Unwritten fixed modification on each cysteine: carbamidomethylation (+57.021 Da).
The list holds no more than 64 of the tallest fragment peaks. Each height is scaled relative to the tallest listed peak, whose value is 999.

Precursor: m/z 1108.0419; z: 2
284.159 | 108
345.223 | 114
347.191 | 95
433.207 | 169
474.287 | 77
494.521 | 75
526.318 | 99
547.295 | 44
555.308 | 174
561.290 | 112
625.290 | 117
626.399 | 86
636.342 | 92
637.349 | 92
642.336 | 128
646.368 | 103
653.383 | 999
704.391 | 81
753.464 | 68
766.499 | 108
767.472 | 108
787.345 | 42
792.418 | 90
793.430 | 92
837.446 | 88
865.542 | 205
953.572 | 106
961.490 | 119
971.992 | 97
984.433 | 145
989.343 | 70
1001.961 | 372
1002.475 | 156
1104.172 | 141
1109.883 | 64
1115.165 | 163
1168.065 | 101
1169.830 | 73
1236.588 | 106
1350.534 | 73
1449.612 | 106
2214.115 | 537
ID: VLPITEIVSDNDFFDYEAK (90%)
Modifications: none
Calculated monoisotopic mass: 2214.0732 Da
Precursor mass error: -1.8 ppm
Bond coverage: 6 of 18
Protein match: D-alanine--D-alanine ligase (ddl, A5FGN3)
Location: 215-233
Neutral mass: 2214.069 Da
Peak identities:
b6: 653.38
y17++: 1001.96
b8: 865.54
y5: 625.29
y12: 1449.61
y3: 347.19
y11: 1350.53

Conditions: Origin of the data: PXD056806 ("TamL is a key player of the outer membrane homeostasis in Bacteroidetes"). The sample under study is from Flavobacterium johnsoniae. Sample conditions: medium: CYE medium. The protein sample was treated with trypsin for digestion. Instrument for these spectra: timsTOF Pro.